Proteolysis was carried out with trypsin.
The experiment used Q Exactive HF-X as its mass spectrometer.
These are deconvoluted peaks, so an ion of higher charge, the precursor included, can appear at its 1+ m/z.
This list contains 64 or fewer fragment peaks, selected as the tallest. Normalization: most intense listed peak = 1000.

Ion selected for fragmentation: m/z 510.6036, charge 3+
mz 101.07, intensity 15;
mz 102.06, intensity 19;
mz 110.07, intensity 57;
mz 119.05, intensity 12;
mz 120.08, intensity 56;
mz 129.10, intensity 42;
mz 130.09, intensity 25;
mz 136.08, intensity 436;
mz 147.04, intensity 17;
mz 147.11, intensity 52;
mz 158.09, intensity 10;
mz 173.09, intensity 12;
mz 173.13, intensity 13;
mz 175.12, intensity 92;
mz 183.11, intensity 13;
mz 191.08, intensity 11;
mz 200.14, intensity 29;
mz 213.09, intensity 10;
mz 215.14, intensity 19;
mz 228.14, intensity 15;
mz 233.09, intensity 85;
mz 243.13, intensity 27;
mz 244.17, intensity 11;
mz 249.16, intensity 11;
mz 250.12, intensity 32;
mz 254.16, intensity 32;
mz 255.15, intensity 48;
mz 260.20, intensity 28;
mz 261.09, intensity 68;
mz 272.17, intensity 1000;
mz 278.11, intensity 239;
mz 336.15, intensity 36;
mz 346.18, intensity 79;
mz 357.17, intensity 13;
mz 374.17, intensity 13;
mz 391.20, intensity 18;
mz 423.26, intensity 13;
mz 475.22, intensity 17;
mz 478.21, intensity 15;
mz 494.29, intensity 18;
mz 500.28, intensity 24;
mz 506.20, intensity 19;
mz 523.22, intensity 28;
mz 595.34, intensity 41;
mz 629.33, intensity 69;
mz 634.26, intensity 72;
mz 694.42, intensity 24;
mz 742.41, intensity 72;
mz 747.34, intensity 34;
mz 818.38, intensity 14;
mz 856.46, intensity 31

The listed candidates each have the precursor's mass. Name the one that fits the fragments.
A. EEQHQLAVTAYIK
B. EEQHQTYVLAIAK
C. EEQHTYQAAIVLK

A, that is, EEQHQLAVTAYIK. Matched b and y ions by option: 6 for A, 1 for B and 2 for C.

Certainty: very high, 99%
Interpreted peaks:
147.11 → y1+
260.20 → y2+
423.26 → y3+
494.29 → y4+
595.34 → y5+
694.42 → y6+
129.10 → y1-H2O+
130.09 → y1-NH3+
506.20 → b4-H2O+
634.26 → b5-H2O+
747.34 → b6-H2O+
374.17 → b6-H2O++
818.38 → b7-H2O+
102.06 → a1+
336.15 → internal TAY
101.07 → Q immonium
110.07 → H immonium
136.08 → Y immonium